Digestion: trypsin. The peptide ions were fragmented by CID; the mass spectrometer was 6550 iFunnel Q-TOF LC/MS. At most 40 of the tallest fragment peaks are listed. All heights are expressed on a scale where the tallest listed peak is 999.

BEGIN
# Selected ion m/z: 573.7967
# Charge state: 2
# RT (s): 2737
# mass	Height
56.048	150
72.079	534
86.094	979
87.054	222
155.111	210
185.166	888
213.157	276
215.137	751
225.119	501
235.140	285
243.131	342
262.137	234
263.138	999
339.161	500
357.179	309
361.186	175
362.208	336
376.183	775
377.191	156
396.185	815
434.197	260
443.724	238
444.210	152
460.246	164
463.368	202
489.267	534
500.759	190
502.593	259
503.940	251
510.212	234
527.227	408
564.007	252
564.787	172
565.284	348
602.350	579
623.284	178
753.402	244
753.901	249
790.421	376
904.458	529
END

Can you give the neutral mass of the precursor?
By the relation M = (m/z − 1.00728) × 2, M is 1145.579 Da.

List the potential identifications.
* ELNGMLLNDK (prob. 0.90)
* ELNGMLINDK (prob. 0.05)

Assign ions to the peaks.
y2 262.137
y3 376.183
y4 489.267
y5 602.350
y7 790.421
y8 904.458
b2 243.131
b3 357.179
y8-H2O++ 443.724
y8-NH3++ 444.210
y9-NH3++ 500.759
b2-H2O 225.119
b3-H2O 339.161
b4-H2O 396.185
b5-H2O 527.227
b7-H2O 753.402
a2 215.137
precursor-H2O++ 564.787
precursor-NH3++ 565.284
L/I immonium 86.094
N immonium 87.054

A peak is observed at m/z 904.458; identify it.
Ion: y8. m/z: 904.458. Corresponds to the last 8 residues (NGMLLNDK), charge 1+.

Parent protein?
Polyadenylate-binding protein (L484_027495, W9RY32, Morus notabilis), residues 177 to 186; number of other genes with the same peptide: 1.

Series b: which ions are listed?
b2 and b3.